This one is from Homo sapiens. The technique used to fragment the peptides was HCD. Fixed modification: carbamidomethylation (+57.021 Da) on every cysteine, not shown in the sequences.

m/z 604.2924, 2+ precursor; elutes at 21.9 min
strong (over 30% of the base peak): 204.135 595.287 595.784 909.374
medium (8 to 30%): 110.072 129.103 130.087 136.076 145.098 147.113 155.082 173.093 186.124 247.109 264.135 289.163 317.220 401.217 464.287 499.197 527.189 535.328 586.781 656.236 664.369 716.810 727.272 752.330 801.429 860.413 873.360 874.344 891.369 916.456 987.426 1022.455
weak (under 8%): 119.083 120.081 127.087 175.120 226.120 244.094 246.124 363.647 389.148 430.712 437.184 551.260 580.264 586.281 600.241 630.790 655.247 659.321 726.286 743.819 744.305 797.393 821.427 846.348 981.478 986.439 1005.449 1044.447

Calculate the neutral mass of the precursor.
A neutral mass of 1206.570 Da follows from (m/z − 1.00728) × 2.

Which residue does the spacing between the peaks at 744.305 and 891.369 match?
Observed 147.064, residue mass 147.068, matched to phenylalanine (F).

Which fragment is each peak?
| m/z | ion |
|---|---|
| 147.113 | y(1) |
| 204.135 | y(2) |
| 317.220 | y(3) |
| 464.287 | y(4) |
| 535.328 | y(5) |
| 664.369 | y(6) |
| 801.429 | y(7) |
| 401.217 | y(7)^2 |
| 916.456 | y(8) |
| 744.305 | b(6) |
| 891.369 | b(7) |
| 129.103 | y(1)-18 |
| 130.087 | y(1)-17 |
| 186.124 | y(2)-18 |
| 389.148 | b(3)-18 |
| 527.189 | b(4)-17 |
| 655.247 | b(5)-18 |
| 656.236 | b(5)-17 |
| 726.286 | b(6)-18 |
| 727.272 | b(6)-17 |
| 363.647 | b(6)-18^2 |
| 873.360 | b(7)-18 |
| 874.344 | b(7)-17 |
| 437.184 | b(7)-18^2 |
| 986.439 | b(8)-18 |
| 987.426 | b(8)-17 |
| 1044.447 | b(9)-17 |
| 264.135 | a(2) |
| 595.287 | prec-18^2 |
| 595.784 | prec-17^2 |
| 110.072 | imm(H) |
| 120.081 | imm(F) |
| 136.076 | imm(Y) |

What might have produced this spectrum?
1) QYDHEAFLGK | 99%

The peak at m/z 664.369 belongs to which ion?
The peak at m/z 664.369 is the ion y(6), which here means the last 6 residues (EAFLGK), charge 1+.

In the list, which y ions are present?
y1, y2, y3, y4, y5, y6, y7 and y8.